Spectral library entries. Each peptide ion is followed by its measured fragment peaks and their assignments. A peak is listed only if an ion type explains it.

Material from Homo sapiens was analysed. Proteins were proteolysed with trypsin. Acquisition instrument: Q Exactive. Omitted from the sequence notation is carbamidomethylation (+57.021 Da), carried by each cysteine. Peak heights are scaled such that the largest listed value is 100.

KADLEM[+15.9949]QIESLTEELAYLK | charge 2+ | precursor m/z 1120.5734
147.112 2 <y1>
260.195 4 <y2>
423.258 5 <y3>
494.296 4 <y4>
557.288 3 <b5>
607.383 2 <y5>
743.852 2 <b13-H2O^2>
881.471 2 <b8-CH4SO>
945.462 6 <b8>
966.509 3 <y8>
1074.515 4 <b9>
1097.545 2 <b10-CH4SO>
1161.562 2 <b10>
1166.622 3 <y10>
1256.619 2 <b11-H2O>
1274.621 6 <b11>
1295.669 7 <y11>
1375.682 3 <b12>
1408.739 4 <y12>
1536.816 4 <y13>
1633.756 7 <b14>
1817.871 3 <b16>
2240.125 100 <parent>
Match probability: 0.99